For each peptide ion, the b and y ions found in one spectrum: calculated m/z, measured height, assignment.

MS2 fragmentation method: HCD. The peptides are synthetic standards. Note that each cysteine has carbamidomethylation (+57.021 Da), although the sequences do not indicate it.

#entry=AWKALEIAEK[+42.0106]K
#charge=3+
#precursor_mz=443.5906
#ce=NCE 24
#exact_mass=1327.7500
(147.113,6%)[y1] (258.124,11%)[b2] (259.153,12%)[y4²⁺] (315.695,14%)[y5²⁺] (317.218,25%)[y2]
(350.195,11%)[b6²⁺] (386.219,2%)[b3] (446.261,28%)[y3] (457.256,8%)[b4] (517.298,100%)[y4]
(536.324,32%)[y9²⁺] (570.340,9%)[b5] (629.364,24%)[y10²⁺] (630.382,31%)[y5] (699.382,60%)[b6]
(759.425,3%)[y6] (812.466,9%)[b7] (943.546,7%)[y8]

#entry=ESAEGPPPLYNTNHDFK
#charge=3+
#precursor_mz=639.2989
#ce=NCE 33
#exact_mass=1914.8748
(147.113,7%)[y1] (217.082,11%)[b2] (288.119,9%)[b3] (294.181,38%)[y2] (381.182,1%)[y6²⁺]
(409.208,7%)[y3] (417.162,2%)[b4] (474.183,4%)[b5] (519.736,3%)[y8²⁺] (546.267,5%)[y4]
(571.236,2%)[b6] (576.278,3%)[y9²⁺] (624.804,30%)[y10²⁺] (660.310,5%)[y5] (668.289,1%)[b7]
(673.330,100%)[y11²⁺] (721.857,63%)[y12²⁺] (750.367,28%)[y13²⁺] (761.358,7%)[y6] (814.889,2%)[y14²⁺]
(850.407,5%)[y15²⁺] (875.401,13%)[y7] (1038.464,14%)[y8] (1151.548,6%)[y9] (1248.601,36%)[y10]
(1345.654,33%)[y11]

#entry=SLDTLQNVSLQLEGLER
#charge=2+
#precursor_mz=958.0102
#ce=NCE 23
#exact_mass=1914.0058
(175.119,8%)[y1] (201.123,2%)[b2] (304.162,15%)[y2] (316.150,4%)[b3] (417.198,12%)[b4]
(417.246,2%)[y3] (474.267,30%)[y4] (530.282,18%)[b5] (603.310,21%)[y5] (658.341,13%)[b6]
(693.373,4%)[y12²⁺] (716.394,24%)[y6] (749.915,5%)[y13²⁺] (772.384,11%)[b7] (800.439,6%)[y14²⁺]
(844.452,36%)[y7] (857.952,10%)[y15²⁺] (871.452,49%)[b8] (957.536,45%)[y8] (1044.568,100%)[y9]
(1071.568,8%)[b10] (1143.637,19%)[y10] (1199.627,8%)[b11] (1257.680,31%)[y11] (1312.711,7%)[b12]
(1385.738,25%)[y12] (1441.753,7%)[b13] (1498.822,5%)[y13] (1611.859,3%)[b15]

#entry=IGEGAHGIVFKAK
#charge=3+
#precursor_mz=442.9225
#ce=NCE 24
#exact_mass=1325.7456
(171.113,4%)[b2] (218.150,2%)[y2] (450.277,3%)[y8²⁺] (493.313,1%)[y4] (514.306,7%)[y10²⁺]
(578.827,13%)[y11²⁺] (592.382,2%)[y5] (607.338,100%)[y12²⁺] (622.294,1%)[b7] (762.487,3%)[y7]

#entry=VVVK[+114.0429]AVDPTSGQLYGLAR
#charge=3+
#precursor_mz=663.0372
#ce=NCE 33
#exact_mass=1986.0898
(175.119,13%)[y1] (199.144,57%)[b2] (246.156,9%)[y2] (290.166,3%)[y5²⁺] (298.213,6%)[b3]
(359.240,5%)[y3] (413.245,31%)[b7²⁺] (416.262,53%)[y4] (533.288,1%)[y10²⁺] (540.350,6%)[b4]
(579.325,100%)[y5] (581.814,18%)[y11²⁺] (611.388,9%)[b5] (639.328,1%)[y12²⁺] (692.409,53%)[y6]
(710.456,8%)[b6] (724.381,3%)[y14²⁺] (820.468,17%)[y7] (825.483,14%)[b7] (845.450,4%)[y15²⁺]
(877.489,37%)[y8] (894.984,3%)[y16²⁺] (964.521,53%)[y9] (1023.583,3%)[b9] (1065.569,13%)[y10]
(1110.615,1%)[b10] (1162.621,45%)[y11] (1167.637,2%)[b11] (1277.648,16%)[y12] (1295.695,3%)[b12]
(1376.717,8%)[y13] (1447.754,11%)[y14]

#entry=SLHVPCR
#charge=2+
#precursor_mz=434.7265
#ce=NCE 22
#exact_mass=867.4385
(175.119,1%)[y1] (201.123,3%)[b2] (334.668,100%)[y5²⁺] (338.182,32%)[b3] (391.211,4%)[y6²⁺]
(432.202,61%)[y3] (437.251,17%)[b4] (531.271,33%)[y4] (668.330,17%)[y5]

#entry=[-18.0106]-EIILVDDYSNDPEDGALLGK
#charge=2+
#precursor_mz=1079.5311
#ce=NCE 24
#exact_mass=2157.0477
(147.113,5%)[y1] (204.134,68%)[y2] (317.218,34%)[y3] (338.207,31%)[b3] (430.302,26%)[y4]
(451.292,100%)[b4] (501.340,3%)[y5] (550.360,78%)[b5] (558.361,15%)[y6] (665.387,5%)[b6]
(673.388,9%)[y7] (780.414,15%)[b7] (802.430,2%)[y8] (854.389,11%)[y16²⁺] (899.483,52%)[y9]
(910.931,18%)[y17²⁺] (943.477,11%)[b8] (967.473,7%)[y18²⁺] (1014.510,22%)[y10] (1030.509,6%)[b9]
(1128.553,21%)[y11] (1215.585,44%)[y12] (1259.579,10%)[b11] (1378.649,12%)[y13] (1493.675,12%)[y14]
(1608.702,44%)[y15] (1707.771,7%)[y16] (1728.760,2%)[b16] (1841.844,2%)[b17]

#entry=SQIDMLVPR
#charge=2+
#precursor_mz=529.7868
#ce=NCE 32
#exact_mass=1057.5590
(175.119,7%)[y1] (216.098,100%)[b2] (272.172,34%)[y2] (329.182,6%)[b3] (371.240,17%)[y3]
(444.209,4%)[b4] (484.324,22%)[y4] (575.249,3%)[b5] (615.365,41%)[y5] (688.333,2%)[b6]
(730.392,81%)[y6] (843.476,86%)[y7]

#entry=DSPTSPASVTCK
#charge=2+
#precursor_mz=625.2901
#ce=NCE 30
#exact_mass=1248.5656
(147.113,4%)[y1] (203.066,6%)[b2] (307.143,6%)[y2] (381.694,7%)[y7²⁺] (401.167,4%)[b4]
(408.191,13%)[y3] (425.210,4%)[y8²⁺] (488.199,2%)[b5] (507.260,8%)[y4] (524.261,100%)[y10²⁺]
(567.777,3%)[y11²⁺] (594.292,8%)[y5] (665.329,5%)[y6] (762.381,78%)[y7] (849.413,44%)[y8]
(950.461,20%)[y9] (1047.514,14%)[y10]

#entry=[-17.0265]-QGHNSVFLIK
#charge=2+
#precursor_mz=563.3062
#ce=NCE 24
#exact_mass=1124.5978
(147.113,100%)[y1] (260.197,60%)[y2] (306.120,52%)[b3] (373.281,21%)[y3] (377.169,7%)[b7²⁺]
(420.163,50%)[b4] (433.711,14%)[b8²⁺] (479.279,42%)[y8²⁺] (490.253,3%)[b9²⁺] (507.195,26%)[b5]
(520.349,28%)[y4] (606.263,37%)[b6] (619.418,18%)[y5] (706.450,52%)[y6] (753.331,53%)[b7]
(820.493,50%)[y7] (866.416,99%)[b8] (979.500,57%)[b9]

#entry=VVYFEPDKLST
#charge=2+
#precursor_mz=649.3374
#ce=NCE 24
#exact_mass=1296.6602
(120.066,20%)[y1] (199.144,71%)[b2] (207.098,25%)[y2] (320.182,1%)[y3] (362.207,38%)[b3]
(395.203,1%)[y7²⁺] (448.277,2%)[y4] (468.737,1%)[y8²⁺] (489.750,2%)[b8²⁺] (509.276,11%)[b4]
(546.292,3%)[b9²⁺] (550.269,35%)[y9²⁺] (563.304,2%)[y5] (589.808,10%)[b10²⁺] (599.803,2%)[y10²⁺]
(638.318,20%)[b5] (660.356,100%)[y6] (789.399,35%)[y7] (936.467,39%)[y8] (978.493,5%)[b8]
(1091.577,24%)[b9] (1099.531,58%)[y9] (1178.609,11%)[b10] (1198.599,3%)[y10]

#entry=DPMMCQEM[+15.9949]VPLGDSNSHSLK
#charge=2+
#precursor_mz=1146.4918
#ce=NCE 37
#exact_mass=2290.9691
(147.113,11%)[y1] (213.087,35%)[b2] (344.127,69%)[b3] (347.229,23%)[y3] (475.168,23%)[b4]
(484.288,37%)[y4] (571.320,25%)[y5] (635.199,13%)[b5] (772.395,34%)[y7] (887.422,12%)[y8]
(892.300,15%)[b7] (944.443,26%)[y9] (1039.335,11%)[b8] (1154.580,100%)[y11]

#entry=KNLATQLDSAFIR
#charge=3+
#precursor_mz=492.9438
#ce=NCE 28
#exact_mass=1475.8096
(175.119,8%)[y1] (218.139,2%)[y3²⁺] (243.145,2%)[b2] (253.658,2%)[y4²⁺] (264.661,4%)[b5²⁺]
(288.203,12%)[y2] (297.174,4%)[y5²⁺] (328.690,7%)[b6²⁺] (356.229,9%)[b3] (385.232,5%)[b7²⁺]
(411.229,4%)[y7²⁺] (427.266,22%)[b4] (435.271,51%)[y3] (442.745,4%)[b8²⁺] (475.259,4%)[y8²⁺]
(486.261,5%)[b9²⁺] (506.309,32%)[y4] (525.783,2%)[y9²⁺] (528.314,20%)[b5] (593.341,73%)[y5]
(656.373,66%)[b6] (708.367,100%)[y6] (769.457,8%)[b7] (821.452,32%)[y7] (884.484,6%)[b8]
(971.516,2%)[b9]